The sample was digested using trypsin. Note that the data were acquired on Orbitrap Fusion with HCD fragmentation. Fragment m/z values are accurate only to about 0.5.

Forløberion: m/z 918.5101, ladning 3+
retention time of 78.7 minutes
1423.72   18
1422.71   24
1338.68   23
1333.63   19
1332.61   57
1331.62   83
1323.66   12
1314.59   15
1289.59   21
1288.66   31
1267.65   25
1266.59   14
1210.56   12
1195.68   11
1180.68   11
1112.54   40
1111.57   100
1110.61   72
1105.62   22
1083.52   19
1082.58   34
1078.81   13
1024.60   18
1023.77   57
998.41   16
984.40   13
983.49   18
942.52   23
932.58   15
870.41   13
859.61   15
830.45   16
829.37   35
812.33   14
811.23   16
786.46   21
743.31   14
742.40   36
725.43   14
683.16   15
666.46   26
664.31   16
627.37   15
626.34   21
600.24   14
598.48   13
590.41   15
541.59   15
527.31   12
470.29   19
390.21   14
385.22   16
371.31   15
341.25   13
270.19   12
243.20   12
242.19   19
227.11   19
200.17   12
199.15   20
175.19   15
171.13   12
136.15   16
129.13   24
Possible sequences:
- NKPATLSTGLVIQVPEYLSPGEK[+43.0058]IR - 0.90
Modifications: carbamylation on K23
Chemical formula: C123H205N33O38
Monoisotopic mass: 2752.5123 Da
Error: -1.4 ppm
Backbone bonds with an ion: 11 of 24
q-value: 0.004
Stretches of unproven order: N1-G9, P15-E16, P20-I24
Fragment matches:
136.15: Y immonium
175.19: y1
270.19: y2-H2O
598.48: b12^2
666.46: y11^2
742.40: y6
743.31: y6 isotope
829.37: y7
830.45: y7 isotope
870.41: b9
942.52: y8
983.49: b10
984.40: b10 isotope
1082.58: b11
1105.62: y9
1195.68: b12
1314.59: y11-NH3
1323.66: b13
1331.62: y11
1332.61: y11 isotope
1422.71: b14
1423.72: b14 isotope